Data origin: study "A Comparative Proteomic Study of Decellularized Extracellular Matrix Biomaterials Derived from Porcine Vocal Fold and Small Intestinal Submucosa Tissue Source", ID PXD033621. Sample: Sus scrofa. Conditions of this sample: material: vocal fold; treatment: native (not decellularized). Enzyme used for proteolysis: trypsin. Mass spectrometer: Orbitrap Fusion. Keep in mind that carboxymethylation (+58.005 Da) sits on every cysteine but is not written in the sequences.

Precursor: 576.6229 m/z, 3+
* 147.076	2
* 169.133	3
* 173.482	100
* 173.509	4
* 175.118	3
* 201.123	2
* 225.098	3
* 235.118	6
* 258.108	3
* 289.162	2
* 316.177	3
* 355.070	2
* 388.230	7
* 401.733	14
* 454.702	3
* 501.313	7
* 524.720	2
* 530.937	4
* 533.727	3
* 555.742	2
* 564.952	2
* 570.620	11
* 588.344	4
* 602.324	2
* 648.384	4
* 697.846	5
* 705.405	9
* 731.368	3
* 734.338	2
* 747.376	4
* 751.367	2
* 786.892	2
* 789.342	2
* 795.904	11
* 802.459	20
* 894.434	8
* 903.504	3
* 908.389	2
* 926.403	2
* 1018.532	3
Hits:
* HPVSCKDTPGFIVNR | 0.99
Formula: C75H118N22O23S
Monoisotopic mass: 1726.8461 Da
Precursor error: +0.5 ppm
Matched intensity: 46%
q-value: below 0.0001
Protein: Hydroxyacyl-coenzyme A dehydrogenase, mitochondrial (HADH, P00348)
Position in protein: 207-221
Species: Sus scrofa
Neutral mass: 1726.847 Da
Order not fixed by the main ion series: S4-K6
Peak annotations: {"y1": 175.12, "b2": 235.12, "y2": 289.16, "b3-H2O": 316.18, "y3": 388.23, "y7++": 401.73, "b8-H2O++": 454.70, "y4": 501.31, "y14+++": 530.94, "p-H2O+++": 570.62, "y5": 648.38, "y12++": 697.85, "y6": 705.41, "y13++": 747.38, "y14-H2O++": 786.89, "y14++": 795.90, "y7": 802.46, "y8": 903.50, "b8-H2O": 908.39, "b8": 926.40, "y9": 1018.53}